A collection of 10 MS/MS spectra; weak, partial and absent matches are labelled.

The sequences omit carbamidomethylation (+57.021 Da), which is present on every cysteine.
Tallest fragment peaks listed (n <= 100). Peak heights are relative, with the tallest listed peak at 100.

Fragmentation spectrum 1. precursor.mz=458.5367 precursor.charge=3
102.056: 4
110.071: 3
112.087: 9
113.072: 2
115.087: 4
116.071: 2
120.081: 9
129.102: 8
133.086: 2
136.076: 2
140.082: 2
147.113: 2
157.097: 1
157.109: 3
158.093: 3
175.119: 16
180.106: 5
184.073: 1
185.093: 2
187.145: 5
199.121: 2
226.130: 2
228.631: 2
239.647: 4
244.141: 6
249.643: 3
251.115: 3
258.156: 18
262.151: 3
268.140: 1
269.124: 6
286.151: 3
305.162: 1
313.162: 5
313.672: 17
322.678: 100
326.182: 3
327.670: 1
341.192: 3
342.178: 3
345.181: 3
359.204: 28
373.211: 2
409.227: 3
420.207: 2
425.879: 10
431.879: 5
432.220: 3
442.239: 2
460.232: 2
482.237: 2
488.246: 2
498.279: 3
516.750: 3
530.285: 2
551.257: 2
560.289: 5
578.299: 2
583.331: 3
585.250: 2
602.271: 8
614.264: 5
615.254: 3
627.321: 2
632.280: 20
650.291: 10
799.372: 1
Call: RSS(ph)FGDERPSR
Estimated confidence: 0.90
Other contenders: RS(ph)SFGDERPSR - 0.05
Interpreted peaks (top candidate): 322.678 y5 2+ | 359.204 y3 | 632.280 b6-H3PO4 | 258.156 y4 2+ | 313.672 y5-H2O 2+ | 175.119 y1 | 425.879 p-H3PO4 3+ | 112.087 immonium R-NH3 | 120.081 immonium F | 244.141 b2 | 180.106 y3 2+ | 313.162 b3-H3PO4 | 102.056 immonium E | 516.750 y9-H3PO4 2+ | 249.643 y4-NH3 2+ | 158.093 y1-NH3 | 157.109 y1-H2O | 262.151 y2 | 498.279 y4-NH3 | 341.192 y3-H2O | 286.151 ER internal | 342.178 y3-NH3 | 551.257 b10-H3PO4 2+ | 482.237 y8 2+ | 460.232 b4-H3PO4 | 226.130 b2-H2O | 185.093 PS internal | 627.321 y5-NH3 | 799.372 y7-NH3 | 157.097 PS-CO internal | 268.140 ER-H2O internal

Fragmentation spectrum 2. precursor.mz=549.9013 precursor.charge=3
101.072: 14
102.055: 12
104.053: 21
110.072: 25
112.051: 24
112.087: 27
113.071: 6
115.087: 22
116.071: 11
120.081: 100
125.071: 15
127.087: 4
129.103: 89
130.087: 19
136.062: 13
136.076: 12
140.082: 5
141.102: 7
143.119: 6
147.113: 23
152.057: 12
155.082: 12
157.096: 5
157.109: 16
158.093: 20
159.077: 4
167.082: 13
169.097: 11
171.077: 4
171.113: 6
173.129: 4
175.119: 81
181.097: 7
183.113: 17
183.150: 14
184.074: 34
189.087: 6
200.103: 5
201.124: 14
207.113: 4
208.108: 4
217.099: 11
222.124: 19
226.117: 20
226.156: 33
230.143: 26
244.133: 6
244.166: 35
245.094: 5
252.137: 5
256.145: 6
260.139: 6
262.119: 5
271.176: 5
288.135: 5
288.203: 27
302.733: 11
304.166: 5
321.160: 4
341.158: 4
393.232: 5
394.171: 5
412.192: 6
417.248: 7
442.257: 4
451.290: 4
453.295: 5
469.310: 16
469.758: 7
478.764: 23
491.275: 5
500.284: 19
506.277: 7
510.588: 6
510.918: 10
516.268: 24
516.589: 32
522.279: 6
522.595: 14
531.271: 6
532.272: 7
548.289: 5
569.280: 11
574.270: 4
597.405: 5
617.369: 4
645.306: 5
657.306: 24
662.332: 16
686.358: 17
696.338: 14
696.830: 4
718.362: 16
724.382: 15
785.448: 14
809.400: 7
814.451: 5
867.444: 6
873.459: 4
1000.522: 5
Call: EVNS(ph)PTMFNMELR
Estimated confidence: 0.90
Other contenders: EVNSPT(ph)MFNMELR - 0.05
Interpreted peaks (top candidate): 120.081 immonium F | 175.119 y1 | 112.087 immonium R-NH3 | 288.203 y2 | 104.053 immonium M | 158.093 y1-NH3 | 157.109 y1-H2O | 662.332 y5 | 201.124 a2 | 102.055 a1 | 809.400 y6 | 417.248 y3 | 645.306 y5-NH3 | 271.176 y2-NH3 | 548.289 y4

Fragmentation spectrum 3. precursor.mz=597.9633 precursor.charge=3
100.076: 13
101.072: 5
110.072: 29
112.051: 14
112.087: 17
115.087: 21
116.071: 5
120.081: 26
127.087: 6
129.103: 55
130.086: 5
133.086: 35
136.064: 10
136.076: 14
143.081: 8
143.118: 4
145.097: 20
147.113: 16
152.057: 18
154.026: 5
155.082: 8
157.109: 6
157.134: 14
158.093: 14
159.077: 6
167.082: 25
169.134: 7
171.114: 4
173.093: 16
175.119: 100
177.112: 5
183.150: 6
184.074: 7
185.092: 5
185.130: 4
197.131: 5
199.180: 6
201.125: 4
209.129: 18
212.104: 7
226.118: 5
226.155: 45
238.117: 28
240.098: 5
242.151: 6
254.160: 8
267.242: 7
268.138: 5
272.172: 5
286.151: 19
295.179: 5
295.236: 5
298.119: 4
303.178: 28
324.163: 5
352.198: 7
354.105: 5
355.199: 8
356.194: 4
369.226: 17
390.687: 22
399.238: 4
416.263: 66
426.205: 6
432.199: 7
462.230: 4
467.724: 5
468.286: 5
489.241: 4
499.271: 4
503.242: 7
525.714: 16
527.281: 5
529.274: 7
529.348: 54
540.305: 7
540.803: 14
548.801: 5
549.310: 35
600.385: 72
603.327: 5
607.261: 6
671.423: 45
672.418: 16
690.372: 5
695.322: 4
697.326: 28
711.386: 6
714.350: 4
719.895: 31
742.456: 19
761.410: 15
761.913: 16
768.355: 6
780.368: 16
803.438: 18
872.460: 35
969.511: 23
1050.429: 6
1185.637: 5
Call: ATT(ph)PRPGSSDAAALLQR
Estimated confidence: 0.98
Other contenders: none in contention
Interpreted peaks: 175.119 y1 | 600.385 y5 | 416.263 y3 | 529.348 y4 | 671.423 y6 | 719.895 y14 2+ | 303.178 y2 | 145.097 a2 | 742.456 y7 | 286.151 y2-NH3 | 112.087 immonium R-NH3 | 525.714 b10 2+ | 761.913 y15-H3PO4 2+ isotope | 173.093 b2 | 761.410 y15-H3PO4 2+ | 158.093 y1-NH3 | 155.082 b2-H2O | 157.109 y1-H2O | 607.261 b5 | 1050.429 b10 | 711.386 y14-NH3 2+ | 101.072 immonium Q | 1185.637 y12 | 354.105 b3 | 399.238 y3-NH3

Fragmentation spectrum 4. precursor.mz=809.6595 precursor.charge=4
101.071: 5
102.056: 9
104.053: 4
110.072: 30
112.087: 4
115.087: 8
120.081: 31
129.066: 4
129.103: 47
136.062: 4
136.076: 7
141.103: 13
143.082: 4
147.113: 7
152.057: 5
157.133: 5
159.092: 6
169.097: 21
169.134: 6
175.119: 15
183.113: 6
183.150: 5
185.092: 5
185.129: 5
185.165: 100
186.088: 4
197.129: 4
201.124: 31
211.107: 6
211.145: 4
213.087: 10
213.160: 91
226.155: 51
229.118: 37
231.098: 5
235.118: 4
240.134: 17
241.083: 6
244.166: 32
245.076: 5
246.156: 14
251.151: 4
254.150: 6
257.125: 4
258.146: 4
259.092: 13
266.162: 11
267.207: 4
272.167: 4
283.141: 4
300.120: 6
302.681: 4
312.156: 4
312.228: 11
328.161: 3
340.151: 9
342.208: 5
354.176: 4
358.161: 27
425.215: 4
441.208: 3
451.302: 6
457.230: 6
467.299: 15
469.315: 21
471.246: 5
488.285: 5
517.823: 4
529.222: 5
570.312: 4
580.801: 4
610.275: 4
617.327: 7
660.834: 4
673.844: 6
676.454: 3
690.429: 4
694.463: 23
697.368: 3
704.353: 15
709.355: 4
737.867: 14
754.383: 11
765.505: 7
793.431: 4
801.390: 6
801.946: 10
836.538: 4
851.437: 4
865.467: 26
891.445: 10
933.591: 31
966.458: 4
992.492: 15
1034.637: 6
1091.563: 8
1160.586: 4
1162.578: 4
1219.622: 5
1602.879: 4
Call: VLVEEVEDEDLHKPVSS(ph)SETPAAPKPKPK
Estimated confidence: 0.50
Other contenders: VLVEEVEDEDLHKPVSSS(ph)ETPAAPKPKPK - 0.30; VLVEEVEDEDLHKPVS(ph)SSETPAAPKPKPK - 0.20
Interpreted peaks (top candidate): 185.165 a2 | 213.160 b2 | 226.155 y2-H2O | 129.103 y1-H2O | 244.166 y2 | 933.591 y9 | 110.072 immonium H | 358.161 VEE internal | 694.463 y6 | 469.315 y4 | 240.134 PAA internal | 467.299 y9 2+ | 312.228 b3 | 801.946 y16-H3PO4 2+ | 340.151 VEE-H2O internal | 102.056 immonium E | 147.113 y1 | 765.505 y7 | 457.230 VEEV internal | 1034.637 y10 | 451.302 y4-H2O | 471.246 LVEE internal | 709.355 y13 2+ | 1602.879 y16-H3PO4 | 570.312 b5 | 517.823 y10 2+ | 836.538 y8

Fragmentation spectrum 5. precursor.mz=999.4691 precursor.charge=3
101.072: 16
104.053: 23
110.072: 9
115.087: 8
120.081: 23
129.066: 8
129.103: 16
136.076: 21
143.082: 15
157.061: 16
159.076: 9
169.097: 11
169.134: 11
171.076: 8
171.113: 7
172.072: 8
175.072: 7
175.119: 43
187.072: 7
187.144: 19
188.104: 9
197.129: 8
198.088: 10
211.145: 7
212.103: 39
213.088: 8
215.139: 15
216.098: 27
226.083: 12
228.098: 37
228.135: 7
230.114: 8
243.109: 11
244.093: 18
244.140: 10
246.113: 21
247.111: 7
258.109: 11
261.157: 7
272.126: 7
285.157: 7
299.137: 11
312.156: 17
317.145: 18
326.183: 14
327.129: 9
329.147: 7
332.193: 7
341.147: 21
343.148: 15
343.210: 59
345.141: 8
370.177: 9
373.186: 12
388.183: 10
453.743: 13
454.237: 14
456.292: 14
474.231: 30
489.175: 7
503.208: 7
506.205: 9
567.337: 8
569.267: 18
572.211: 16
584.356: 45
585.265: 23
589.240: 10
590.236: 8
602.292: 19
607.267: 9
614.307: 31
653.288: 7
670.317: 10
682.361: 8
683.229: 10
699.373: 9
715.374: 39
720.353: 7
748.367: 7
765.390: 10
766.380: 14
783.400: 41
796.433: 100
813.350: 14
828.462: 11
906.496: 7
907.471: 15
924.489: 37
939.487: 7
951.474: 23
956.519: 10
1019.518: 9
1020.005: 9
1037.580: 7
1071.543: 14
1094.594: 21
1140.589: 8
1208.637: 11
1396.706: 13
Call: TLS(ph)QGSNLPNMYTLGMNGIQPDQLPAR
Estimated confidence: 0.45
Other contenders: TLSQGS(ph)NLPNMYTLGMNGIQPDQLPAR - 0.40; T(ph)LSQGSNLPNMYTLGMNGIQPDQLPAR - 0.05; TLSQGSNLPNMYT(ph)LGMNGIQPDQLPAR - 0.05
Interpreted peaks (top candidate): 796.433 y7 | 343.210 y3 | 584.356 y5 | 175.119 y1 | 783.400 b8-H3PO4 | 924.489 y8 | 104.053 immonium M | 136.076 immonium Y | 341.147 QPD internal | 1094.594 y10 | 187.144 a2 | 101.072 immonium Q | 215.139 b2 | 907.471 y8-NH3 | 454.237 y8-NH3 2+ | 456.292 y4 | 326.183 y3-NH3 | 453.743 y8-H2O 2+ | 1396.706 y13 | 1208.637 y11 | 670.317 b7-H3PO4 | 506.205 PNMY internal | 699.373 y6 | 197.129 b2-H2O | 682.361 y6-NH3 | 285.157 NGI internal | 1037.580 y9

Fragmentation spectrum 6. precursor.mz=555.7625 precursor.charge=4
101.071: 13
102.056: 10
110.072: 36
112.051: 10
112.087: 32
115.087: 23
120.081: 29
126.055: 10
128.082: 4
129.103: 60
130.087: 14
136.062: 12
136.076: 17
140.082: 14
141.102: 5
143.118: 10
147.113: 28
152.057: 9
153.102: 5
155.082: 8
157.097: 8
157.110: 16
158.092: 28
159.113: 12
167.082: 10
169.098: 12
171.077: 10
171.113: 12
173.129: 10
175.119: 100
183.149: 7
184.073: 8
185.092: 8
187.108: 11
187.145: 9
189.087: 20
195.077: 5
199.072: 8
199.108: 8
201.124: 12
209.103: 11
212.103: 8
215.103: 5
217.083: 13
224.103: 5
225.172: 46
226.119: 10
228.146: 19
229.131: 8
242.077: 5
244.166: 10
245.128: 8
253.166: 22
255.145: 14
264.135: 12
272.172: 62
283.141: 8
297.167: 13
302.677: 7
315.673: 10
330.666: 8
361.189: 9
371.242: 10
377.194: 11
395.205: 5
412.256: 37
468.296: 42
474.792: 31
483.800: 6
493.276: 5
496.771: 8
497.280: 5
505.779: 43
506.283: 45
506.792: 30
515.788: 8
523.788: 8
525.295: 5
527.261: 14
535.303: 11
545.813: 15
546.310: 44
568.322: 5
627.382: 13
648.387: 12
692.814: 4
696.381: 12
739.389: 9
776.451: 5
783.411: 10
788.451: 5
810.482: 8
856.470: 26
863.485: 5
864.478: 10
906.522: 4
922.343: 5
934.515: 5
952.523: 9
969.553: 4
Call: RAS(ph)PSGNDGVVDGSDVSKPPAK
Estimated confidence: 0.75
Other contenders: RASPS(ph)GNDGVVDGSDVSKPPAK - 0.15
Interpreted peaks (top candidate): 129.103 y1-H2O | 412.256 y4 | 112.087 immonium R-NH3 | 147.113 y1 | 228.146 b2 | 130.087 y1-NH3 | 297.167 b3-H3PO4 | 627.382 y6 | 201.124 y2-NH3 | 922.343 b9

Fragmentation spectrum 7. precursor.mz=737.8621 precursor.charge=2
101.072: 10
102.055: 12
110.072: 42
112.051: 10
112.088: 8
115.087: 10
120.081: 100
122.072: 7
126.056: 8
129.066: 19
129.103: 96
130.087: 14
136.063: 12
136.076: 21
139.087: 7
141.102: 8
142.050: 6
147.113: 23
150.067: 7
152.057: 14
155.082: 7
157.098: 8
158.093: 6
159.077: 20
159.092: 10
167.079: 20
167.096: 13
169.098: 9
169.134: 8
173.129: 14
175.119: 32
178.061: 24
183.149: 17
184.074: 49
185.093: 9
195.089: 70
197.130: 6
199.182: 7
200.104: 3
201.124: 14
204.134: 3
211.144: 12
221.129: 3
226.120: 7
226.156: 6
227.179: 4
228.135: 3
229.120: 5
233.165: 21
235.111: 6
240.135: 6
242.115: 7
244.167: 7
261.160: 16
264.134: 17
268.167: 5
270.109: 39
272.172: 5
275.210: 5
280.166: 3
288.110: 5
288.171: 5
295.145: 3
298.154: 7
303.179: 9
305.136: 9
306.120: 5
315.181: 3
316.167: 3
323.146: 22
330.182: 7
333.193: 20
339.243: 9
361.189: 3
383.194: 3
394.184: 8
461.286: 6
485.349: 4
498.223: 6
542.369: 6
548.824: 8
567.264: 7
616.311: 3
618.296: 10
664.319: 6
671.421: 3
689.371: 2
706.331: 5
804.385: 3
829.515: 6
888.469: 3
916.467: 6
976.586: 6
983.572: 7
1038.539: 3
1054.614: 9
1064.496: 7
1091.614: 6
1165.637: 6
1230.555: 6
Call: GHQAS(ph)GVSPIKWK
Estimated confidence: 0.50
Other contenders: GHQASGVS(ph)PIKWK - 0.45
Interpreted peaks (top candidate): 129.103 y1-H2O | 195.089 b2 | 110.072 immonium H | 147.113 y1 | 323.146 b3 | 333.193 y2 | 130.087 y1-NH3 | 167.096 a2 | 101.072 immonium Q | 159.092 immonium W | 305.136 b3-H2O | 1054.614 y10-H3PO4 | 394.184 b4 | 983.572 y9-H3PO4 | 916.467 b10-H3PO4 | 461.286 y3 | 706.331 b8-H3PO4 | 306.120 b3-NH3 | 671.421 y5 | 316.167 y2-NH3 | 315.181 y2-H2O

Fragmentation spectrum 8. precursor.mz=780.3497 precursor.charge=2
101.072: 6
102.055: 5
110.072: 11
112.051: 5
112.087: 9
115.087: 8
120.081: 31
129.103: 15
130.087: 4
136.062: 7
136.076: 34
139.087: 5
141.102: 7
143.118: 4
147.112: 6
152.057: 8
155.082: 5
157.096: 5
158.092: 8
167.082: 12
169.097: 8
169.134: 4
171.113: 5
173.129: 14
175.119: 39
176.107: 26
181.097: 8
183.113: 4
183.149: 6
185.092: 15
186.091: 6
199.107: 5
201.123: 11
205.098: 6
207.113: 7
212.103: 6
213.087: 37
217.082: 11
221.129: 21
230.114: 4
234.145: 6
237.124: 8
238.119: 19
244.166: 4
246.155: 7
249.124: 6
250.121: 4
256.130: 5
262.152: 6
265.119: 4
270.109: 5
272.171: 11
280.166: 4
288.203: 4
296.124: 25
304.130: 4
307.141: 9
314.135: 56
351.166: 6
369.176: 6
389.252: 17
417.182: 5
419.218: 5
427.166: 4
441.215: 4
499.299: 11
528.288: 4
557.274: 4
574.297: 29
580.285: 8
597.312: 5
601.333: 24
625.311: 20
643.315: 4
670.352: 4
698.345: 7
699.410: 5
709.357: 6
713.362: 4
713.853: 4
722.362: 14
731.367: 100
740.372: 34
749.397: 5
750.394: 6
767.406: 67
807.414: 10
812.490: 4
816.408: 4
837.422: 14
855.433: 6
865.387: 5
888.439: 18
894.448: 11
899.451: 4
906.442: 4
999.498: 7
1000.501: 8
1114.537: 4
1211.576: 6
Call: YTGFRPPS(ph)PTNSR
Estimated confidence: 0.90
Other contenders: none in contention
Interpreted peaks: 731.367 p-H3PO4 2+ | 175.119 y1 | 740.372 y7-H3PO4 | 136.076 immonium Y | 120.081 immonium F | 574.297 y5 | 625.311 b5 | 888.439 b8-H3PO4 | 837.422 y8-H3PO4 | 722.362 b6 | 112.087 immonium R-NH3 | 158.092 y1-NH3 | 237.124 a2 | 262.152 y2 | 597.312 a5 | 419.218 y8-H3PO4 2+ | 304.130 b3-H2O | 265.119 b2 | 643.315 y6-H3PO4 | 557.274 y5-NH3

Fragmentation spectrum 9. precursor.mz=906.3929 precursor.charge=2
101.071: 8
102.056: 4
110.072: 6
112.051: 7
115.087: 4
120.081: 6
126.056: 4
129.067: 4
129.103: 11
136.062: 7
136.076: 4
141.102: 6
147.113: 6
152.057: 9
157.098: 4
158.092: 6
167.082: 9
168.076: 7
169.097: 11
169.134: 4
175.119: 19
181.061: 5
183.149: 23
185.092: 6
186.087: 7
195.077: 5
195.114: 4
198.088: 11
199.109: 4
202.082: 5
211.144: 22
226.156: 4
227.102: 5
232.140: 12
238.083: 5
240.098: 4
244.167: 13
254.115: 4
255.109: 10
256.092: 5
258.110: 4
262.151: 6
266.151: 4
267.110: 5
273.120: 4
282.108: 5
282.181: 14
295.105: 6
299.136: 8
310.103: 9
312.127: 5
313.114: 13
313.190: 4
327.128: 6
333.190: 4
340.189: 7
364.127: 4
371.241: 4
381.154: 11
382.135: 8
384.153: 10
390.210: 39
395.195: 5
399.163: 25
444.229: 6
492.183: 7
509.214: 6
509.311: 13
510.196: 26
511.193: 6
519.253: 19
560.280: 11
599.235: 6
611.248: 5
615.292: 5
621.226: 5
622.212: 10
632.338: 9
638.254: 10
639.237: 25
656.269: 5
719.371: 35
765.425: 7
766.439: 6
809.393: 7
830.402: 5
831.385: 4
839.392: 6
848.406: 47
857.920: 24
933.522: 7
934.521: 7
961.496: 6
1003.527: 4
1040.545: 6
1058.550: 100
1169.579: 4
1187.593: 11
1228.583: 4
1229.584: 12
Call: QGSGS(ph)QEPLESIEGTGR
Estimated confidence: 0.99
Other contenders: none in contention
Interpreted peaks: 1058.550 y10 | 848.406 y8 | 390.210 y4 | 719.371 y7 | 399.163 b5-H3PO4 | 183.149 PL-CO internal | 211.144 PL internal | 519.253 y5 | 175.119 y1 | 313.114 b4-NH3 | 232.140 y2 | 1187.593 y11 | 255.109 b3-H2O | 632.338 y6 | 101.071 a1 | 186.087 b2 | 340.189 EPL internal | 168.076 b2-H2O | 961.496 y9 | 158.092 a2 | 1040.545 y10-H2O | 830.402 y8-H2O | 656.269 b7-H3PO4 | 202.082 GSG internal | 312.127 b4-H2O | 227.102 EP internal | 256.092 b3-NH3 | 258.110 QE internal | 333.190 y3 | 199.109 EP-CO internal | 240.098 QE-H2O internal | 273.120 b3 | 831.385 y8-NH3 | 102.056 immonium E | 1169.579 y11-H2O

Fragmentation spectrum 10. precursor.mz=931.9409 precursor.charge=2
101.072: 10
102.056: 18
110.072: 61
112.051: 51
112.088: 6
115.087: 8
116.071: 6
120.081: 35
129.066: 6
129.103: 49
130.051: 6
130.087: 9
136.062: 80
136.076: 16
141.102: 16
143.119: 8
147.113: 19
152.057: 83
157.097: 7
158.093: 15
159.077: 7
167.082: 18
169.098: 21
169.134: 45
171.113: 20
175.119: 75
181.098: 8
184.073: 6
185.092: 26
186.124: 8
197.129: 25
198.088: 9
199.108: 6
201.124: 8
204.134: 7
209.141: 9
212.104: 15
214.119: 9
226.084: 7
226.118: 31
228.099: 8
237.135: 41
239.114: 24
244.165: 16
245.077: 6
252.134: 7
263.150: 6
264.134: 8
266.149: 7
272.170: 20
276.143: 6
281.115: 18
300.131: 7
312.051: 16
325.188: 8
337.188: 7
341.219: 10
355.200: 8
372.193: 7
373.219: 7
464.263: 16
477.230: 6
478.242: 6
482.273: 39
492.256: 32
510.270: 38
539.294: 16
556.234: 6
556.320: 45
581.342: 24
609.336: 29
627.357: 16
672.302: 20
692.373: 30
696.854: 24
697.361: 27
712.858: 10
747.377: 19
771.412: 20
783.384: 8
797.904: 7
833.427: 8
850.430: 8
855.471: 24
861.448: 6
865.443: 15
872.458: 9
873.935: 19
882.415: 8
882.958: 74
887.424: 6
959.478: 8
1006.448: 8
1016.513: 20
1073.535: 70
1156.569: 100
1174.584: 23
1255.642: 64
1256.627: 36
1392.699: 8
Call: GLTTHVT(ph)GGSTGSAPAGGVR
Estimated confidence: 0.99
Other contenders: none in contention
Interpreted peaks: 1156.569 y14-H3PO4 | 175.119 y1 | 882.958 p-H3PO4 2+ | 1073.535 y13 | 1255.642 y15-H3PO4 | 110.072 immonium H | 129.103 GV-CO internal | 556.320 y6 | 237.135 HV internal | 482.273 a5 | 510.270 b5 | 492.256 b5-H2O | 226.118 PAG internal | 692.373 b7-H3PO4 | 609.336 b6 | 697.361 y8-NH3 | 239.114 TH internal | 581.342 a6 | 696.854 y16-H3PO4 2+ | 169.098 AP internal | 771.412 y9 | 1016.513 y12 | 171.113 b2 | 747.377 y17-H3PO4 2+ | 627.357 y7 | 141.102 AP-CO internal | 244.165 a3 | 539.294 y6-NH3 | 158.093 y1-NH3 | 101.072 AG-CO internal | 209.141 HV-CO internal | 214.119 GGV internal | 872.458 y10 | 355.200 b4-H2O | 1392.699 y16-H3PO4 | 143.119 a2 | 157.097 GV internal | 159.077 TG internal | 797.904 y18-H3PO4 2+ | 112.088 immonium R-NH3 | 129.066 AG internal

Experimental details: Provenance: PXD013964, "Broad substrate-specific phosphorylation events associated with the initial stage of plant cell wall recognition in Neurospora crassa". The sample material stems from Neurospora crassa. Enzyme: trypsin. The peptides were measured on Q Exactive.